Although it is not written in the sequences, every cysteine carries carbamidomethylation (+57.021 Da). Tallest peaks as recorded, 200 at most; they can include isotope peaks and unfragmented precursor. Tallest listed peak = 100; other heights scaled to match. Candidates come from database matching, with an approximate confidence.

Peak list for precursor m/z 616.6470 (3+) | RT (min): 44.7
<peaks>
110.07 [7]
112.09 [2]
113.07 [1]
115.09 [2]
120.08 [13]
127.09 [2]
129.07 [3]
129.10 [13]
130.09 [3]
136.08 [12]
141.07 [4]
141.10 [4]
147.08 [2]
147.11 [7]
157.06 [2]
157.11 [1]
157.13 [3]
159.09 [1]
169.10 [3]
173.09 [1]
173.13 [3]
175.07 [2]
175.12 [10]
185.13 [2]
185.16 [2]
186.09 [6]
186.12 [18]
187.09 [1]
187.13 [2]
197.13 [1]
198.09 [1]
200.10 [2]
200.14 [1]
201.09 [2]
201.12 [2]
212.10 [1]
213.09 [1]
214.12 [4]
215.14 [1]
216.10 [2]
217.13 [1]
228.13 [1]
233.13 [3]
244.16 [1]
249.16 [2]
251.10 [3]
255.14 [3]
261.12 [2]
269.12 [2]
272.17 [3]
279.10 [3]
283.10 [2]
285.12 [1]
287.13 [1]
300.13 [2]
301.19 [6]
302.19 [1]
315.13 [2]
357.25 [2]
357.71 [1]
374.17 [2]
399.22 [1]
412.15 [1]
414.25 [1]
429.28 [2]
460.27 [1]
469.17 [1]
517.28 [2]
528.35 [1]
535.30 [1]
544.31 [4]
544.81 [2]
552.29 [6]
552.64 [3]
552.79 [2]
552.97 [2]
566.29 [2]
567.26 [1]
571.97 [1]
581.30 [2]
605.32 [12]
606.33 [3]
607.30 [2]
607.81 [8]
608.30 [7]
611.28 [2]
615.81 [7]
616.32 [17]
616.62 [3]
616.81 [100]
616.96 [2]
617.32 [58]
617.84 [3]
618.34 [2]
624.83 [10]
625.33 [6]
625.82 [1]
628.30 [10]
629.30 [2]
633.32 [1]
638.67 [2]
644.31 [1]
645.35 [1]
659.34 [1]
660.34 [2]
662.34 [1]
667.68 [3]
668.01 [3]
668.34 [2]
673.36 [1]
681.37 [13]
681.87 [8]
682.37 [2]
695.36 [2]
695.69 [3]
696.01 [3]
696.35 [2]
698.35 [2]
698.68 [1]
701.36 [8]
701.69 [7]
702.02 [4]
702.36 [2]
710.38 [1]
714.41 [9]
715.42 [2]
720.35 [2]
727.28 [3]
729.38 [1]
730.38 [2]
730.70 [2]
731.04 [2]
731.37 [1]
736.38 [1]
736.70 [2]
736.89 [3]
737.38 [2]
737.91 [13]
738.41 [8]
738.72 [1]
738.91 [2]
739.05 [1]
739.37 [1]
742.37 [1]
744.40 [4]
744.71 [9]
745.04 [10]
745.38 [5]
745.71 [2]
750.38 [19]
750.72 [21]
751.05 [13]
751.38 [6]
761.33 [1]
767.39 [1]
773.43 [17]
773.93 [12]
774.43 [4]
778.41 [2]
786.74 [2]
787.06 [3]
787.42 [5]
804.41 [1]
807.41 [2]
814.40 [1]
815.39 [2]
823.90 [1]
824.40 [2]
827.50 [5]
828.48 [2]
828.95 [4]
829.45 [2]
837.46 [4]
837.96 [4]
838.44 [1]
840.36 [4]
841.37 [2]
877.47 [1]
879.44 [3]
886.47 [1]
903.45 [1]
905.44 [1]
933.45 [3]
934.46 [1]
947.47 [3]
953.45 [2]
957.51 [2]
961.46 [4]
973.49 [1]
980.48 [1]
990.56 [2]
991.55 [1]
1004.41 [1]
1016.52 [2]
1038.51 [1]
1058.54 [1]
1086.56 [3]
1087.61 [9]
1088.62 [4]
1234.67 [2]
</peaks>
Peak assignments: y1 +K 147.11, y3 +PG 301.19, y4 +K 429.28, y5 +V 528.35, y7 +GE 714.41, y7++ 357.71, y8 +L 827.50, y8++ 414.25, y9 +Y 990.56, y10 +P 1087.61, y10++ 544.31, y11 +F 1234.67, y13++ +GQ 710.38, b3 +GGA 186.09, b4 +E 315.13, b8 761.33, y1-H2O 129.10, y1-NH3 130.09, y2-H2O 186.12, y10-H2O++ 535.30, y12-NH3++ 673.36, b5-NH3 412.15, b6-NH3 469.17, b9-H2O 840.36, b10-NH3 1004.41, b16-NH3++ 814.40, a4 287.13, imm(F) 120.08, imm(Y) 136.08, y2-H2O isotope 187.13, y3 isotope 302.19, y10++ isotope 544.81, y7 isotope 715.42, b9-H2O isotope 841.37, y10 isotope 1088.62
Rank 1: GGAENGQFPYLGEVKPGK
Conf.: firm, 99%
Modified residues: none | Chemical formula: C83H126N22O26 | Theoretical neutral mass: 1846.9214 Da | Matched intensity: 17% | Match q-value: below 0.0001
Further peaks fit a co-eluting peptide: ERNLDWFPR (2+), giving y1 175.12, y2 272.17, y4 605.32, b5 628.30, y5 720.35, y7 947.47, b7 961.46

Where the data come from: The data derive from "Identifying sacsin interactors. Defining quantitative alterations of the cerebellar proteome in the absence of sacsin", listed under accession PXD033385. The study covers Homo sapiens and Mus musculus. Sample details: strain: C57BL/6; material: cerebellum; genotype: Sacs knockout; extract: whole tissue lysate (8 M urea); method: Orbitrap Exploris 480. The peptides come from proteins digested with trypsin. Precursor fragmentation: HCD.